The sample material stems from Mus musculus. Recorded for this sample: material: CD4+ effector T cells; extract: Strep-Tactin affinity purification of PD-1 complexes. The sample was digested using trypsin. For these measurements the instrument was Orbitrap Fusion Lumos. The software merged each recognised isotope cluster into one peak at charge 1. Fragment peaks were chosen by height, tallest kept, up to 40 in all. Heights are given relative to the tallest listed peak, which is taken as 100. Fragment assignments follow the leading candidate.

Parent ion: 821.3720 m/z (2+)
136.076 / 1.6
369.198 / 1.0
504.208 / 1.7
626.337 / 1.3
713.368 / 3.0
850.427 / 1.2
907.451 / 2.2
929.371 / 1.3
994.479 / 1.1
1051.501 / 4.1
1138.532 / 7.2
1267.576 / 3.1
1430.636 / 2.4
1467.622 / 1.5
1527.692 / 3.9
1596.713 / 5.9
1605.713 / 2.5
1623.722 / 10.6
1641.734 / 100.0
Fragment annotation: [(136.076, "immonium Y"), (369.198, "y3"), (504.208, "b4"), (626.337, "y6"), (713.368, "y7"), (850.427, "y8"), (907.451, "y9"), (929.371, "b9"), (994.479, "y10"), (1051.501, "y11"), (1138.532, "y12"), (1267.576, "y13"), (1430.636, "y14"), (1467.622, "b15"), (1527.692, "y15"), (1641.734, "precursor")]
Leading candidate: (+57.02)-GPYESGSGHSSGLGHR
Estimated confidence: 0.85
Modifications: carbamidomethylation on the N-terminus | Chemical formula: C67H100N24O25 | Precursor error: +0.2 ppm | Protein match: Hornerin (HRNR, Q86YZ3) | Measured neutral mass: 1640.729 Da